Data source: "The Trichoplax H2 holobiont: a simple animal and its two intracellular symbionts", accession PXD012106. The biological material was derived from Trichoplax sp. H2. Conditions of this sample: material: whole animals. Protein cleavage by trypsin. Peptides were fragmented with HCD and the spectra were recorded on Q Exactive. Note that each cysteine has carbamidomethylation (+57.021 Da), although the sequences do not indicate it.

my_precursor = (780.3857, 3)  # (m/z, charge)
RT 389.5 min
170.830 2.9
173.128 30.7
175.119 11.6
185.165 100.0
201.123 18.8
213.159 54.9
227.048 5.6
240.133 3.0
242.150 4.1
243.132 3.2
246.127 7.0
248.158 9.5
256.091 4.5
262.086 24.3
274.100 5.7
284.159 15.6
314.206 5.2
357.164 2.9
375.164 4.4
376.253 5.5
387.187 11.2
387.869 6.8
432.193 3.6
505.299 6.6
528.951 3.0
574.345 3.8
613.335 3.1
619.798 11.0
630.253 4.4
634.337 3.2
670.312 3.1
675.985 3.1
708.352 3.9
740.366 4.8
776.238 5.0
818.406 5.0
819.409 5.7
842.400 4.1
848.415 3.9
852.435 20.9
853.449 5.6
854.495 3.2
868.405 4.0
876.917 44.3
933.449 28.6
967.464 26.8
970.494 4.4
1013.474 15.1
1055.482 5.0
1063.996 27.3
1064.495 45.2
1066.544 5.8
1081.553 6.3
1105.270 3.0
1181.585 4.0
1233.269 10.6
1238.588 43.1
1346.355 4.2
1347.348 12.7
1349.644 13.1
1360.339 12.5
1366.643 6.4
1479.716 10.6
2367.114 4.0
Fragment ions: y(2) +TK at 248.158, y(3) +K at 376.253, y(4) +E at 505.299, y(5) +E at 634.337, y(7) +AF at 852.435, y(8) +D at 967.464, y(9) +V at 1066.544, y(11) +GD at 1238.588, y(11)++ at 619.798, y(12) +Q at 1366.643, y(13) +L at 1479.716, y(13)++ at 740.366, y(15)++ +SE at 848.415, y(16)++ +G at 876.917, y(17)++ +L at 933.449, y(18)++ +C at 1013.474, y(18)+++ at 675.985, y(19)++ +T at 1063.996, b(2) +LV at 213.159, b(3) +T at 314.206, y(16)-NH3++ at 868.405, y(19)-NH3++ at 1055.482, b(8)-H2O at 842.400, a(2) at 185.165, VT-CO internal at 173.128, VT internal at 201.123, LQ internal at 242.150, EL internal at 243.132, GSE-H2O internal at 256.091, TC internal at 262.086, GSE internal at 274.100, EEK internal at 387.187, TCLG internal at 432.193, y(19)++ 13C at 1064.495
Putative peptide: LVTCLGSELQGDVDAFEEKTK
Confidence in the match: very strong
Modifications: only the fixed ones
Formula: C100H163N25O37S
Explained intensity: 77%
Backbone bonds with an ion: 15 of 20
Protein match: AD domain-containing protein (TRIADDRAFT_63807, B3RQN9)
Residues: 33-53
Order not shown by the fragments: L1-V2, S7-E8, G11-D12, A15-F16, T20-K21